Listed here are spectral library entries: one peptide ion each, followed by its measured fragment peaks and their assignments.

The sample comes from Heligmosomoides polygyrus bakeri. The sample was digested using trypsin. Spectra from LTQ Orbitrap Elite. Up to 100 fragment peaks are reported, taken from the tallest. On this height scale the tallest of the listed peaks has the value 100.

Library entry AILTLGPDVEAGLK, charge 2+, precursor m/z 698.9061
101.070		1
110.070		4
120.080		5
130.072		2
136.075		4
147.112		4 <y1>
157.133		23 <a2>
159.088		4
169.131		4
171.129		2
175.118		2
185.131		40
187.142		11 <int. LT-CO>
197.128		11 <int. LT-H2O>
199.159		2
213.138		7
215.138		14 <int. LT>
244.164		8
247.112		3
249.122		1
251.068		1
253.191		4
258.124		5
277.117		1
286.174		3
288.110		2
296.197		1
298.212		16 <b3>
310.212		8 <int. ILT-H2O>
317.214		3 <y3>
325.187		2
328.222		2 <int. ILT>
357.228		3
371.265		2 <a4>
381.249		31 <b4-H2O>
388.255		8 <y4>
399.260		22 <b4>
414.726		7 <y8^2>
438.275		3
443.237		4 <y9^2>
456.280		4
466.300		4
484.323		2
494.334		9 <b5-H2O>
499.778		5 <y10^2>
505.264		2
512.319		3
517.298		4 <y5>
550.314		4
569.295		4
585.823		2
597.842		5 <y12-H2O^2>
606.846		2 <y12^2>
616.367		5 <y6>
682.339		2
689.908		5
739.362		4
784.490		2
828.446		35 <y8>
867.461		2 <y9-H2O>
885.467		100 <y9>
917.309		4
998.550		36 <y10>
1039.616		3
1048.359		3
1099.597		39 <y11>
1199.651		3
1212.681		14 <y12>
Certainty: firm